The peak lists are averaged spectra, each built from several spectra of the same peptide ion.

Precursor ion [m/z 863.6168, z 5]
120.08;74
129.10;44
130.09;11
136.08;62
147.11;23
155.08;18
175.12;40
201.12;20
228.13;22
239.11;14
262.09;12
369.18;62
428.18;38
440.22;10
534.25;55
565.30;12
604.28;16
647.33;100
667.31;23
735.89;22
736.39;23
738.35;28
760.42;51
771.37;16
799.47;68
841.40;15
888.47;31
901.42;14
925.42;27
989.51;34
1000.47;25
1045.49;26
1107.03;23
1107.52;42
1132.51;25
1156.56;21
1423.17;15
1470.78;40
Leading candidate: KNHEEEM[Oxidation]KDLRNVSTGDVNVEM[Oxidation]NAAPGVDLTQLLNNMR
Match confidence: probable
Runners-up: nothing close
Formula: C176H293N55O65S3 | Matched intensity: 58% | Bond coverage: 11 of 37 | Source protein: Keratin, type I cytoskeletal 10 (KRT10, P13645) | Location: 285-322 | Protein's organism: Homo sapiens | Order not shown by the fragments: K1-D17, V18-N19, E21-N23, P26-L30, N35-M37
Peak labels:
120.08;74 ?
129.10;44 ?
130.09;11 ?
136.08;62 ?
147.11;23 ?
155.08;18 PG internal
175.12;40 y1
201.12;20 ?
228.13;22 LN internal
239.11;14 ?
262.09;12 M[Oxidation]N internal
369.18;62 PGVD internal
428.18;38 ?
440.22;10 ?
534.25;55 y4
565.30;12 ?
604.28;16 ?
647.33;100 y5
667.31;23 b17^3
735.89;22 y13^2
736.39;23 y13^2 isotope
738.35;28 b19^3
760.42;51 y6
771.37;16 b20^3
799.47;68 ?
841.40;15 ?
888.47;31 y7
901.42;14 b23^3
925.42;27 ?
989.51;34 y8
1000.47;25 b17^2
1045.49;26 ?
1107.03;23 b19^2
1107.52;42 b19^2 isotope
1132.51;25 ?
1156.56;21 b20^2
1423.17;15 ?
1470.78;40 y13

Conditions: The material is from Homo sapiens. Precursors were fragmented using HCD.